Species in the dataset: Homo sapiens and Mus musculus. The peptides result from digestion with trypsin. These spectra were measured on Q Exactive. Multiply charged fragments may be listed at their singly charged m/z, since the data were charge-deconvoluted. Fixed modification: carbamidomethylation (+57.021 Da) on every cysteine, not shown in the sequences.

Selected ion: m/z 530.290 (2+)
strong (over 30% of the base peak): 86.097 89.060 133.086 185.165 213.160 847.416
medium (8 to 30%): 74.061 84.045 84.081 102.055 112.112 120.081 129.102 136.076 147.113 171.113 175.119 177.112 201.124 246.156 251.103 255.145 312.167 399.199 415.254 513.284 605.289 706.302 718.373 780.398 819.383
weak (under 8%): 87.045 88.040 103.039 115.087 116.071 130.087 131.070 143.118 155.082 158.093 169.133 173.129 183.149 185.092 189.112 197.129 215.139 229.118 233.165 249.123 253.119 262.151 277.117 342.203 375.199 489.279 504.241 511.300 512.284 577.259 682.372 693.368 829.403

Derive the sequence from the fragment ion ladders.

Precursor at m/z 530.290 and 2+, hence neutral mass 1058.565 Da.

y series, read from the C-terminus, starting from water plus a proton (19.018):
y1 175.119: +156.101 = R
y2 246.156: +71.037 = A
y3 375.199: +129.043 = E
y4 504.241: +129.042 = E
y5 605.289: +101.048 = T
y6 718.373: +113.084 = L/I
y7 847.416: +129.043 = E
Last y ion to whole peptide (MH+): 212.16 = a gap consistent with L/I + V

Reading from the N-terminal end, the b series starts at a proton (1.007):
b2 213.160: +212.153 = a gap consistent with L/I + V
b3 342.203: +129.043 = E

That gives [gap 212.153]ELTEEAR; these steps do not settle the rest. Each L may be isoleucine.

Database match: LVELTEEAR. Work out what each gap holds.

212.153 Da is LV, whose residues add up to 212.152.
Its calculated mass is 1058.561 Da, and the precursor gives 1058.565.

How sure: 0.99
Peak labels: imm. L/I (86.097), a2 (185.165), y7 (847.416), b2 (213.160), y1 (175.119), y5 (605.289), y6 (718.373), imm. E-H2O (84.045), y2 (246.156), imm. E (102.055), imm. T (74.061), y7-H2O (829.403), y4 (504.241), y1-NH3 (158.093), y3 (375.199), b3 (342.203)